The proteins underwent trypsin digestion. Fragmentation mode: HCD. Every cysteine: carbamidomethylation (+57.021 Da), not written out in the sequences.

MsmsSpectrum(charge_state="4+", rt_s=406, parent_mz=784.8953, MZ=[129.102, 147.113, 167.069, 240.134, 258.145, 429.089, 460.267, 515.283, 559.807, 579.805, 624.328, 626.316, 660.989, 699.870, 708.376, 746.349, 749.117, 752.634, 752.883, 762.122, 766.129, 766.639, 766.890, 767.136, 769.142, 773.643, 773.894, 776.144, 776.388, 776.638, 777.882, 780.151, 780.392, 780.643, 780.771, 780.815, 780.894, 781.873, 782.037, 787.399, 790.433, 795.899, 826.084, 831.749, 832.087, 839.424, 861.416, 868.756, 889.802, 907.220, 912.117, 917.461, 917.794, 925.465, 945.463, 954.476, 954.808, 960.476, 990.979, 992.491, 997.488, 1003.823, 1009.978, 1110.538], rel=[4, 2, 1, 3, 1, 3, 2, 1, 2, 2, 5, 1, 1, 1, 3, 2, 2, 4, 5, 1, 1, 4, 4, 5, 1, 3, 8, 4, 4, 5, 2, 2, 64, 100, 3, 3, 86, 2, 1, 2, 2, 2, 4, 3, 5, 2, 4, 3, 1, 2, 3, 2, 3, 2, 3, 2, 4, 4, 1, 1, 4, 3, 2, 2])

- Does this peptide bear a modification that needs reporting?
  Negative.

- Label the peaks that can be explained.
    129.102 y1-H2O
  147.113 y1
  240.134 b2-H2O
  258.145 b2
  515.283 b4
  559.807 y9^2
  579.805 b9^2
  624.328 y10^2
  626.316 b5-H2O
  708.376 b11^2
  746.349 y18^3
  752.634 y24^4
  752.883 y24^4+i
  773.894 b12^2
  780.392 parent-H2O^4
  780.643 parent-NH3^4
  780.894 parent-NH3^4+i
  790.433 y6
  795.899 y13^2
  831.749 y20^3
  832.087 y20^3+i
  861.416 y14^2
  868.756 b21^3
  917.461 y22^3
  917.794 y22^3+i
  925.465 y15^2
  945.463 b15^2
  954.476 b23^3
  954.808 b23^3+i
  960.476 y23^3
  997.488 b24^3
  1009.978 b16^2

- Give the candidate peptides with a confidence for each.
  EKEKEKKEEEKMEVDEAEKKEEKEK (0.99)